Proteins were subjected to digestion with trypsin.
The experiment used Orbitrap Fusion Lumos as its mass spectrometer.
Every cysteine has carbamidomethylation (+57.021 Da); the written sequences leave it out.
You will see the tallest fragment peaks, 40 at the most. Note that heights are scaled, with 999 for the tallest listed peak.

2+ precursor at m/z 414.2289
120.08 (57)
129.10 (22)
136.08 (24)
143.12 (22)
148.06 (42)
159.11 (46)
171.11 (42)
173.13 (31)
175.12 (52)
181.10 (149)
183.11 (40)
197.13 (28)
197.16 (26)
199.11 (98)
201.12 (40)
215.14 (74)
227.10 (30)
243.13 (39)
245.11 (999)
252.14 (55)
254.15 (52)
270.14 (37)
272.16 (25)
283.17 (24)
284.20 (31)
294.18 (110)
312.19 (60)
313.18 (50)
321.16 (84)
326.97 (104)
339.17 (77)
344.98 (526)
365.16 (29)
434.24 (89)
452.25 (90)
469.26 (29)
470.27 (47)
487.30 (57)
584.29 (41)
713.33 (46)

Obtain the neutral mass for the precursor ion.
The calculation (m/z − 1.00728) × 2 returns 826.443 Da.

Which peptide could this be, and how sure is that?
LSAPTIPE (98%)

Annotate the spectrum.
148.06 is y1, 173.13 is a2, 183.11 is b2-H2O, 201.12 is b2, 227.10 is y2-H2O, 245.11 is y2, 252.14 is internal APT-H2O, 254.15 is b3-H2O, 270.14 is internal APT, 272.16 is b3, 294.18 is internal PTI-H2O, 312.19 is internal PTI, 452.25 is b5-H2O, 470.27 is b5

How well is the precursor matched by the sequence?
Error -0.5 ppm vs. calculated m/z 414.2291.

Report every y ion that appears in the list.
y1 and y2.